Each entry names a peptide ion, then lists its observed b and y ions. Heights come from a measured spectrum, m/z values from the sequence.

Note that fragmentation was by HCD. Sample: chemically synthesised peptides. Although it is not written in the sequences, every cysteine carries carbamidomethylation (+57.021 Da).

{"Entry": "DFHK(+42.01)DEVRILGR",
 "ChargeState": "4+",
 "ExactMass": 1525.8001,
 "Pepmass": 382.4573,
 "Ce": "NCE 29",
 "peaks": [
  {"MZ": 175.119, "I": 11, "ann": "y1+"},
  {"MZ": 232.140, "I": 31, "ann": "y2+"},
  {"MZ": 307.708, "I": 25, "ann": "y5++"},
  {"MZ": 345.224, "I": 21, "ann": "y3+"},
  {"MZ": 357.243, "I": 100, "ann": "y6++"},
  {"MZ": 376.556, "I": 2, "ann": "y9+++"},
  {"MZ": 400.162, "I": 5, "ann": "b3+"},
  {"MZ": 407.672, "I": 2, "ann": "b6++"},
  {"MZ": 421.764, "I": 54, "ann": "y7++"},
  {"MZ": 422.242, "I": 73, "ann": "y10+++"},
  {"MZ": 458.309, "I": 16, "ann": "y4+"},
  {"MZ": 471.265, "I": 18, "ann": "y11+++"},
  {"MZ": 479.277, "I": 40, "ann": "y8++"},
  {"MZ": 564.330, "I": 71, "ann": "y9++"},
  {"MZ": 632.860, "I": 11, "ann": "y10++"},
  {"MZ": 685.294, "I": 2, "ann": "b5+"}
]}

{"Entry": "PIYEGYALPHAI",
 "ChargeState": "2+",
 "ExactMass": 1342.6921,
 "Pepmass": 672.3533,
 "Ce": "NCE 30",
 "peaks": [
  {"MZ": 203.139, "I": 2, "ann": "y2+"},
  {"MZ": 211.144, "I": 69, "ann": "b2+"},
  {"MZ": 340.198, "I": 15, "ann": "y3+"},
  {"MZ": 374.207, "I": 22, "ann": "b3+"},
  {"MZ": 437.251, "I": 100, "ann": "y4+"},
  {"MZ": 503.250, "I": 15, "ann": "b4+"},
  {"MZ": 550.335, "I": 14, "ann": "y5+"},
  {"MZ": 560.271, "I": 4, "ann": "b5+"},
  {"MZ": 571.287, "I": 21, "ann": "b10++"},
  {"MZ": 606.806, "I": 10, "ann": "b11++"},
  {"MZ": 621.372, "I": 11, "ann": "y6+"},
  {"MZ": 723.335, "I": 6, "ann": "b6+"},
  {"MZ": 784.435, "I": 7, "ann": "y7+"},
  {"MZ": 794.372, "I": 13, "ann": "b7+"},
  {"MZ": 841.457, "I": 28, "ann": "y8+"},
  {"MZ": 907.456, "I": 13, "ann": "b8+"},
  {"MZ": 970.499, "I": 18, "ann": "y9+"},
  {"MZ": 1004.509, "I": 3, "ann": "b9+"},
  {"MZ": 1133.563, "I": 58, "ann": "y10+"},
  {"MZ": 1246.647, "I": 7, "ann": "y11+"}
]}

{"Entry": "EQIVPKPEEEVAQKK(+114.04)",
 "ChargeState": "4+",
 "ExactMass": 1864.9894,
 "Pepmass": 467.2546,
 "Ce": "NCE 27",
 "peaks": [
  {"MZ": 258.108, "I": 33, "ann": "b2+"},
  {"MZ": 259.158, "I": 2, "ann": "y3++"},
  {"MZ": 261.156, "I": 13, "ann": "y1+"},
  {"MZ": 294.677, "I": 13, "ann": "y4++"},
  {"MZ": 344.211, "I": 8, "ann": "y5++"},
  {"MZ": 371.193, "I": 9, "ann": "b3+"},
  {"MZ": 389.251, "I": 18, "ann": "y2+"},
  {"MZ": 391.203, "I": 17, "ann": "y9+++"},
  {"MZ": 433.902, "I": 2, "ann": "y10+++"},
  {"MZ": 461.256, "I": 10, "ann": "b8++"},
  {"MZ": 466.253, "I": 90, "ann": "y11+++"},
  {"MZ": 470.261, "I": 3, "ann": "b4+"},
  {"MZ": 499.275, "I": 22, "ann": "y12+++"},
  {"MZ": 517.309, "I": 25, "ann": "y3+"},
  {"MZ": 525.777, "I": 1, "ann": "b9++"},
  {"MZ": 586.301, "I": 72, "ann": "y9++"},
  {"MZ": 588.346, "I": 71, "ann": "y4+"},
  {"MZ": 590.298, "I": 2, "ann": "b10++"},
  {"MZ": 650.349, "I": 10, "ann": "y10++"},
  {"MZ": 675.351, "I": 1, "ann": "b12++"},
  {"MZ": 687.415, "I": 15, "ann": "y5+"},
  {"MZ": 698.875, "I": 100, "ann": "y11++"},
  {"MZ": 748.409, "I": 12, "ann": "y12++"},
  {"MZ": 803.428, "I": 2, "ann": "b14++"},
  {"MZ": 816.457, "I": 3, "ann": "y6+"},
  {"MZ": 945.500, "I": 4, "ann": "y7+"},
  {"MZ": 1074.543, "I": 1, "ann": "y8+"},
  {"MZ": 1171.595, "I": 14, "ann": "y9+"},
  {"MZ": 1179.589, "I": 2, "ann": "b10+"}
]}